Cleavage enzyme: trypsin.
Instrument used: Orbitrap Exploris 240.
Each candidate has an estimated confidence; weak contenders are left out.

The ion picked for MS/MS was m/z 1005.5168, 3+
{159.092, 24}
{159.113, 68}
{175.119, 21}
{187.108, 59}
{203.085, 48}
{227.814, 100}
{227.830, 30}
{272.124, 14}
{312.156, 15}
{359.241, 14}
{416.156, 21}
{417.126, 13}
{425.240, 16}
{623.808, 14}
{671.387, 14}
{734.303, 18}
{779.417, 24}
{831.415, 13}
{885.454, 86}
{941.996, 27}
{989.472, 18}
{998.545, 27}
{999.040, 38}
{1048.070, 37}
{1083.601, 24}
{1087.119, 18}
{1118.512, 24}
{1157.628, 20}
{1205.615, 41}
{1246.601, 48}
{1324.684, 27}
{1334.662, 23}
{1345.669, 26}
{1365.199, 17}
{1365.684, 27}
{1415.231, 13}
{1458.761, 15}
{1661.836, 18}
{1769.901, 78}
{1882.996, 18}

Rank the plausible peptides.
SVVGDEDFAVLLPDVLVKENSAENDLAR - confident

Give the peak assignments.
mz,ion
885.454,y(16)(2+)
1769.901,y(16)
159.113,a(2)
187.108,b(2)
1246.601,y(11)
1205.615,b(23)-17(2+)
999.040,y(18)(2+) M+1
1048.070,y(19)(2+)
998.545,y(18)(2+)
941.996,y(17)(2+)
1324.684,b(13)-18
1345.669,y(12)
779.417,y(14)(2+)
1118.512,y(10)
1083.601,y(20)(2+)
175.119,y(1)
1882.996,y(17)
989.472,y(9)
1365.199,y(25)(2+)
425.240,internal LPDV
1458.761,y(13)
312.156,internal PDV
623.808,y(11)(2+)
359.241,y(3)
272.124,internal VGD
417.126,internal GDED

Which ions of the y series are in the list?
y1, y3, y9, y10, y11, y12, y13, y14, y16, y17, y18, y19, y20 and y25.

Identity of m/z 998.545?
Ion: y(18)(2+). m/z: 998.545. Corresponds to the last 18 residues (LLPDVLVKENSAENDLAR), charge 2+.

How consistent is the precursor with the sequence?
By calculation the m/z is 1005.5154, which means an error of +1.4 ppm.